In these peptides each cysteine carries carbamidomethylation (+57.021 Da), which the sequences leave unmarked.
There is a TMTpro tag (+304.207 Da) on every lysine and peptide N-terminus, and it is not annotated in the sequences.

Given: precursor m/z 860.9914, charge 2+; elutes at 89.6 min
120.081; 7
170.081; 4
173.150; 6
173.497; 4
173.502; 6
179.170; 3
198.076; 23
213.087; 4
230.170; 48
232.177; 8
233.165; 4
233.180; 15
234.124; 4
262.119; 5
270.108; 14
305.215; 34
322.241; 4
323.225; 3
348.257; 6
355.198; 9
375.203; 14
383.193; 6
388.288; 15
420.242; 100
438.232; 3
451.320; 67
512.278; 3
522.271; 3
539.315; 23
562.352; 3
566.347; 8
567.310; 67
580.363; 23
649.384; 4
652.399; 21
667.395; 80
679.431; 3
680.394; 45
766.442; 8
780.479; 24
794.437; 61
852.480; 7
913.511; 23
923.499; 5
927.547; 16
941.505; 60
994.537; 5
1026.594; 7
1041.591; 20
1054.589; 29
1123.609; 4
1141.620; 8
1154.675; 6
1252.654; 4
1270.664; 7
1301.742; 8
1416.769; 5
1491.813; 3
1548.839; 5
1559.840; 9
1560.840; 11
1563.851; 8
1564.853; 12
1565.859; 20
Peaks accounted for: y1 +K = 451.320; y2 +E = 580.363; y3 +S = 667.395; y4 +I = 780.479; y5 +F = 927.547; y6 +N = 1041.591; y7 +I = 1154.675; y8 +F = 1301.742; b1 +D = 420.242; b2 +F = 567.310; b3 +I = 680.394; b4 +N = 794.437; b5 +F = 941.505; b6 +I = 1054.589; b7 +S = 1141.620; b8 +E = 1270.664; y2-H2O = 562.352; y3-H2O = 649.384; b5-H2O = 923.499; b7-H2O = 1123.609; b8-H2O = 1252.654; a2 = 539.315; a3 = 652.399; a4 = 766.442; a5 = 913.511; a6 = 1026.594; precursor-NH3++ = 852.480; int NF-CO = 234.124; int NF = 262.119; int FIN = 375.203; int FINF = 522.271; imm. F = 120.081; cleaved tag = 305.215
Top candidate: DFINFISEK [0.99]
PTMs: only the fixed ones
Mass error: -0.6 ppm
Cleavages seen: 8 of 8
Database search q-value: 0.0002
Source protein: Thioredoxin-related transmembrane protein 1 (Tmx1, A0A8I6A1Z5)
Protein positions: 192-200
Protein's organism: Rattus norvegicus
Order taken from the database: none

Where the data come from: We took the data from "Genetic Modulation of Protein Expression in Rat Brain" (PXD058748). Source species: Rattus norvegicus. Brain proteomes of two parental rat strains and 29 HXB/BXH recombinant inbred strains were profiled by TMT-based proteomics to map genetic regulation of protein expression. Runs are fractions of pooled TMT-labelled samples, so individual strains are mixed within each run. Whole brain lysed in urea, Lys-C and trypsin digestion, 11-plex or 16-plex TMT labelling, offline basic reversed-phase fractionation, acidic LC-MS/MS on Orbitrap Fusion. Sample details: material: whole brain. Digestion was done with trypsin. Fragmentation was carried out by HCD, with Orbitrap Fusion as the instrument.